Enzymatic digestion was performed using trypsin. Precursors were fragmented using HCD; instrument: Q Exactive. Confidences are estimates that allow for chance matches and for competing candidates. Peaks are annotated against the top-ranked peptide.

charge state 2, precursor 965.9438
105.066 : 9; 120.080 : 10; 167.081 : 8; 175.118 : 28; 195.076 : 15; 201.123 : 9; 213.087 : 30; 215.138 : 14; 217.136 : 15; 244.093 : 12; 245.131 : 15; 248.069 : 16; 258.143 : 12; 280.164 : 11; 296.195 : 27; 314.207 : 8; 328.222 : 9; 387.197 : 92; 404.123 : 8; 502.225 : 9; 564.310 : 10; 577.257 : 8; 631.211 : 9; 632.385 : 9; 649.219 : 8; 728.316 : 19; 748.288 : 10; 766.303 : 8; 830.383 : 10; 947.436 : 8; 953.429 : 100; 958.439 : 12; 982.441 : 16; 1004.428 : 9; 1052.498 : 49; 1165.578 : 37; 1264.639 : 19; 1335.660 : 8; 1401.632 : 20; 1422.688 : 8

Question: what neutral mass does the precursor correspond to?
1929.873 Da, found by subtracting 1.00728 from the m/z and multiplying the difference by 2.

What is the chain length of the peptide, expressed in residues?
Residues: 18.

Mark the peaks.
175.118 = y1 +R, 387.197 = y3 +PD, 502.225 = y4 +D, 728.316 = y6 +PE, 953.429 = y8 +PQ, 1052.498 = y9 +V, 1165.578 = y10 +I, 1264.639 = y11 +V, 248.069 = b2 +SC[Carbamidomethyl], 766.303 = b8, 404.123 = b4-H2O, 649.219 = b7-H2O, 748.288 = b8-H2O, 213.087 = int DP, 258.143 = int SAV

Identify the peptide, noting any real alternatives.
SC[Carbamidomethyl]SSSSAVIVPQPEDPDR
Estimated confidence: 0.99

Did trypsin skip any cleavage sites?
The peptide contains none.